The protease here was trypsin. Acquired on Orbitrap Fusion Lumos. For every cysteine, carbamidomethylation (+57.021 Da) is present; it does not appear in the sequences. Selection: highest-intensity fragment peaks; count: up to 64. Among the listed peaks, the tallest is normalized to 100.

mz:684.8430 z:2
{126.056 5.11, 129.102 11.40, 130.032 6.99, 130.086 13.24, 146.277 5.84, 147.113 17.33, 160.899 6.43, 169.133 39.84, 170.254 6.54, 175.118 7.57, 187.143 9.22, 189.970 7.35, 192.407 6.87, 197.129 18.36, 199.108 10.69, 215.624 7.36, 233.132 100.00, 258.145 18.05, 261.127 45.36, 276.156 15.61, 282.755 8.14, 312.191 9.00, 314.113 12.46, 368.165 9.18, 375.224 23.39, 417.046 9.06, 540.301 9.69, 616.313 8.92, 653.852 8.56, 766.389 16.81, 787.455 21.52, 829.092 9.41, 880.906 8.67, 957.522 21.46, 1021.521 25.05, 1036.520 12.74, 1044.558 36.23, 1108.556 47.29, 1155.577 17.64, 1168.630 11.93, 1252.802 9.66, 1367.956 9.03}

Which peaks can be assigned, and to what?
{"147.11": "y1 +K", "276.16": "y2 +E", "375.22": "y3 +V", "787.46": "y7", "1021.52": "y9 +SM[+15.9949]", "1108.56": "y10 +S", "261.13": "b2 +M[+15.9949]L", "129.10": "y1-18", "130.09": "y1-17", "258.15": "y2-18", "957.52": "y9-64", "1044.56": "y10-64", "197.13": "b2-64", "233.13": "a2", "199.11": "internal-TP", "312.19": "internal-PTI", "540.30": "internal-PTIVE"}

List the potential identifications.
M[+15.9949]LSSM[+15.9949]TPTIVEK (prob. 99%)

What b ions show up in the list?
b2.

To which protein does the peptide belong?
Glutathione hydrolase proenzyme (Fjoh_4506, A5FBB1), residues 438 to 449.